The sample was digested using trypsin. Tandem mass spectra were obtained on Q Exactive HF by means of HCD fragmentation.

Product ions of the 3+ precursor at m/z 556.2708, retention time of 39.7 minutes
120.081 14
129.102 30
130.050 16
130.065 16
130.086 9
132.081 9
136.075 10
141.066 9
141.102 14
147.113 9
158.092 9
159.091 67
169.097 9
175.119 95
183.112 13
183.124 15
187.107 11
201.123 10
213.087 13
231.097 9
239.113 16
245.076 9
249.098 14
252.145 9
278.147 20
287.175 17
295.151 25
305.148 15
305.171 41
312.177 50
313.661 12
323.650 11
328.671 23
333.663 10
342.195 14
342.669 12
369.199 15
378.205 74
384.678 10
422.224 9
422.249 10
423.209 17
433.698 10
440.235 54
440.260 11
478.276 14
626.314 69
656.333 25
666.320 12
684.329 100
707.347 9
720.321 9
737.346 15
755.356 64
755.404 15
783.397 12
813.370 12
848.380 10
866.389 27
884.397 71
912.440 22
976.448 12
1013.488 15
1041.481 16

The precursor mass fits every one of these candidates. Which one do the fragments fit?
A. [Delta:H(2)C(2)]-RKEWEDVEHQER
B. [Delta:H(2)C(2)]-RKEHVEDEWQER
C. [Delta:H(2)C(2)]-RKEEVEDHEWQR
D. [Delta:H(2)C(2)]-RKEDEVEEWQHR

Answer: D, [Delta:H(2)C(2)]-RKEDEVEEWQHR. A count of matched b and y ions gives 3 for A, 3 for B, 5 for C and 15 for D.

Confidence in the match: probable, 85%
Fragment matches: 158.092 y(1)-NH3, 159.091 imm(W), 175.119 y(1), 183.124 b(1), 245.076 ED internal, 278.147 b(4)(2+), 295.151 y(2)-NH3, 305.148 y(4)-NH3(2+), 312.177 y(2), 313.661 y(4)(2+), 333.663 b(5)-H2O(2+), 342.669 b(5)(2+), 422.224 y(3)-H2O, 422.249 b(3)-H2O, 423.209 y(3)-NH3, 433.698 y(6)-H2O(2+), 440.235 y(3), 440.260 b(3), 626.314 y(4), 656.333 a(5), 666.320 b(5)-H2O, 684.329 b(5), 737.346 y(5)-H2O, 755.356 y(5), 755.404 a(6), 783.397 b(6), 866.389 y(6)-H2O, 884.397 y(6), 912.440 b(7), 1013.488 a(8), 1041.481 b(8)